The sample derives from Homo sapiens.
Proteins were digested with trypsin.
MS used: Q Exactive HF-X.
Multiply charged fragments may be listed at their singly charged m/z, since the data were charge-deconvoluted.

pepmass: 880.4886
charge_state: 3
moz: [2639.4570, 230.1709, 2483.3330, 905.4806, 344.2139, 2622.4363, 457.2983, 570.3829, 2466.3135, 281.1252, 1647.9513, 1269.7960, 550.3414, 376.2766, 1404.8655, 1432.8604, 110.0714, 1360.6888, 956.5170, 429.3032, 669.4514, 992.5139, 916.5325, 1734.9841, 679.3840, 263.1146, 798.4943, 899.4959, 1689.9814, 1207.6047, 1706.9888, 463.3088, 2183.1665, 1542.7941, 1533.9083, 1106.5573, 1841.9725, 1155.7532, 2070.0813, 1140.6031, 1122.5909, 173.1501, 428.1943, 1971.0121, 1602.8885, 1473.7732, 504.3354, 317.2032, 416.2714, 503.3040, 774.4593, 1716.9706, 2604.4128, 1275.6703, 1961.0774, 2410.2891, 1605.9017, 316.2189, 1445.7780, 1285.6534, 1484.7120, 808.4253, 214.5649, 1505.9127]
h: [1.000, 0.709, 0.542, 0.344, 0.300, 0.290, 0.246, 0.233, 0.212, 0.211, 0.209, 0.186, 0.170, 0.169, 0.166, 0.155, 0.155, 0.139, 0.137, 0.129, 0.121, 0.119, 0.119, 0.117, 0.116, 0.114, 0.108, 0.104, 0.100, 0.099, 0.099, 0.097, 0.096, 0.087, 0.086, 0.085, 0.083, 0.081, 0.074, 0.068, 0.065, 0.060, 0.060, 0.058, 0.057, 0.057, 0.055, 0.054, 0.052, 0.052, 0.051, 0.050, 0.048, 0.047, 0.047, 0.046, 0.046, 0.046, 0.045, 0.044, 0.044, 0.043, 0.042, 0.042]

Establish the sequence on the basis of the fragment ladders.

From precursor m/z 880.4886 and charge 3+, the neutral mass comes to 2638.444 Da.

y series, reading in from the C-terminus, initial value water plus a proton (19.018):
y1 376.2766: +357.2588 = K(+229.16)
y2 463.3088: +87.0322 = S
y3 550.3414: +87.0326 = S
y4 679.3840: +129.0426 = E
y5 808.4253: +129.0413 = E
y6 905.4806: +97.0553 = P
y7 992.5139: +87.0333 = S
y8 1106.5573: +114.0434 = N
y9 1207.6047: +101.0474 = T
y11 1484.7120: +277.1073 = a gap that may be N + Y (this step gives no order)
y12 1841.9725: +357.2605 = K(+229.16)
y13 1971.0121: +129.0396 = E
y14 2070.0813: +99.0692 = V
y15 2183.1665: +113.0852 = L/I
Remaining mass between the last y ion and MH+: 456.28 = a gap that may be A + R, or L/I + N, or Q + V, after taking off the terminal +229.16 (this step gives no order)

b ladder as read from the N-terminus, with a proton (1.007) as the base:
b1 344.2139: +343.2066 = N with the terminal +229.16
b2 457.2983: +113.0844 = L/I
b3 570.3829: +113.0846 = L/I
b4 669.4514: +99.0685 = V
b5 798.4943: +129.0429 = E
b6 1155.7532: +357.2589 = K(+229.16)
b7 1269.7960: +114.0428 = N
b8 1432.8604: +163.0644 = Y
b9 1533.9083: +101.0479 = T
b10 1647.9513: +114.0430 = N
b11 1734.9841: +87.0328 = S
b13 1961.0774: +226.0933 = a gap that may be E + P (this step gives no order)

The sequence assigned to this spectrum is (tmt)-NILVEK(tmt)NYTNSPEESSK(tmt), and its computed mass is 2638.442 Da. The mass differences alone cannot distinguish L from I.

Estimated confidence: 99%
Annotation: 230.1709 (tag ion) | 316.2189 (a1) | 344.2139 (b1) | 376.2766 (y1) | 429.3032 (a2) | 457.2983 (b2) | 463.3088 (y2) | 550.3414 (y3) | 570.3829 (b3) | 669.4514 (b4) | 679.3840 (y4) | 798.4943 (b5) | 808.4253 (y5) | 905.4806 (y6) | 992.5139 (y7) | 1106.5573 (y8) | 1155.7532 (b6) | 1207.6047 (y9) | 1269.7960 (b7) | 1404.8655 (a8) | 1432.8604 (b8) | 1484.7120 (y11) | 1505.9127 (a9) | 1533.9083 (b9) | 1647.9513 (b10) | 1706.9888 (a11) | 1716.9706 (b11-H2O) | 1734.9841 (b11) | 1841.9725 (y12) | 1961.0774 (b13) | 1971.0121 (y13) | 2070.0813 (y14) | 2183.1665 (y15) | 2639.4570 (p)